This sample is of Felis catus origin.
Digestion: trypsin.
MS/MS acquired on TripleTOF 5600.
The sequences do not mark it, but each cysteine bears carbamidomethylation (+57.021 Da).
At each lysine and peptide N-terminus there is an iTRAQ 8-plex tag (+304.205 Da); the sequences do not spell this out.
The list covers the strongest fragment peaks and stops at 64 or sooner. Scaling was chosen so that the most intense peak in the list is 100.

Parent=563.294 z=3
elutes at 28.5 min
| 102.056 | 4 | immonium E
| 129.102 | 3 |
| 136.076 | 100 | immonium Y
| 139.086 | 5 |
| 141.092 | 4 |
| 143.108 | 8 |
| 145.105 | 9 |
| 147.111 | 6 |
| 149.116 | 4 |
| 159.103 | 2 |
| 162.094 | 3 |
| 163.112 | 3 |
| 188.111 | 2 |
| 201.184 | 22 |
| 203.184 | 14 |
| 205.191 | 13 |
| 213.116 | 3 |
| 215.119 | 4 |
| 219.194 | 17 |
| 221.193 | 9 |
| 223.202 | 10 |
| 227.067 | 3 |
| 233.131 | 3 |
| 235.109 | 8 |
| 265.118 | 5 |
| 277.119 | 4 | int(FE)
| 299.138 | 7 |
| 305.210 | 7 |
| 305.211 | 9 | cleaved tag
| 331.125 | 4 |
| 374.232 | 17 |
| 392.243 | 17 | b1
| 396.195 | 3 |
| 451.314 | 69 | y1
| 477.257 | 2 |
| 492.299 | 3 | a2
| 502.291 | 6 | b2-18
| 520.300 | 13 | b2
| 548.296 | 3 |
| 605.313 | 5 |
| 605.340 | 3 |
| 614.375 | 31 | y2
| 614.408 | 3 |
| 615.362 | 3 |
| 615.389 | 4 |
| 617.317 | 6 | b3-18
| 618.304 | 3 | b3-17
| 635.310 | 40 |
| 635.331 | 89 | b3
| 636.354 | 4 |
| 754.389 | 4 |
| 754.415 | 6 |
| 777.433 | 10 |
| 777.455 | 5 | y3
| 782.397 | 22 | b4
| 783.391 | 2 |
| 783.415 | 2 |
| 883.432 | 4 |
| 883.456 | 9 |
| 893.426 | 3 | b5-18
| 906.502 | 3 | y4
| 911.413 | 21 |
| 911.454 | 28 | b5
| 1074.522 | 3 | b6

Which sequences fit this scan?
SQDFEYYK
Confidence: confident, 99%

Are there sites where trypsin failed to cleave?
No.

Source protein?
Choline transporter-like protein (SLC44A2, A0ABI8AKK4), residues 129 to 136.

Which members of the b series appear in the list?
b1, b2, b3, b4, b5 and b6.